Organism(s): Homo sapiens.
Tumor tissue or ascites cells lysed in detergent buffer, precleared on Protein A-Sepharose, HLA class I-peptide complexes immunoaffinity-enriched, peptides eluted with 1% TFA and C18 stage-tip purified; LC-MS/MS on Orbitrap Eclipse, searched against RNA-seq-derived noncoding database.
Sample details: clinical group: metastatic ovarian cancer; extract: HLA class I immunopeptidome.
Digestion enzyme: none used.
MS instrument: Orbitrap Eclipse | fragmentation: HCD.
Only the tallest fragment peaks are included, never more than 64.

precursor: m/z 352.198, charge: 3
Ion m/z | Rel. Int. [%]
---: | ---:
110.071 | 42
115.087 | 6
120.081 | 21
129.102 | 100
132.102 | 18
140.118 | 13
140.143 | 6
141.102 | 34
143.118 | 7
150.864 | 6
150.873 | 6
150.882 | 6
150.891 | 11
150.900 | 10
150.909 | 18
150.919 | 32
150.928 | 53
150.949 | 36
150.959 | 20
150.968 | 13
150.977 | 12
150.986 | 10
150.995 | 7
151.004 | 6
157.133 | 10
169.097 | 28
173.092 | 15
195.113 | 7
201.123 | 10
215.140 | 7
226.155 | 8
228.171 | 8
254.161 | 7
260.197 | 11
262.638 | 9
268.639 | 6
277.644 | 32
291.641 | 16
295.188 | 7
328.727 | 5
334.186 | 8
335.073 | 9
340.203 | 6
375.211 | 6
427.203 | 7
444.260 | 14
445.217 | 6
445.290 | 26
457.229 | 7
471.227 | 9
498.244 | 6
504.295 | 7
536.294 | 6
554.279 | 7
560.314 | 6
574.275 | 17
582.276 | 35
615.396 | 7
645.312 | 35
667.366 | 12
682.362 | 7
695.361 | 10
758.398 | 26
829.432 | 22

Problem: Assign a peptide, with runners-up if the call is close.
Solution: KPAIAHRDF
Estimated confidence: 99%
Also possible: none

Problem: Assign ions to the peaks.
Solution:
ion	m/z
Imm-H	110.071
y5	645.312
y6	758.398
y7	829.432
Imm-F	120.081
y4	574.275
b2	226.155

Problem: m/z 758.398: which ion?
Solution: The peak at m/z 758.398 belongs to y6, i.e. the last 6 residues (IAHRDF), charge 1+.

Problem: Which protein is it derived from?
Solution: Activin receptor type-1-like (ACVRL1, P37023), residues 323 to 331.

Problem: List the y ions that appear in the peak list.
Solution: y4, y5, y6 and y7.

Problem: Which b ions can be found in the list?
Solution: b2.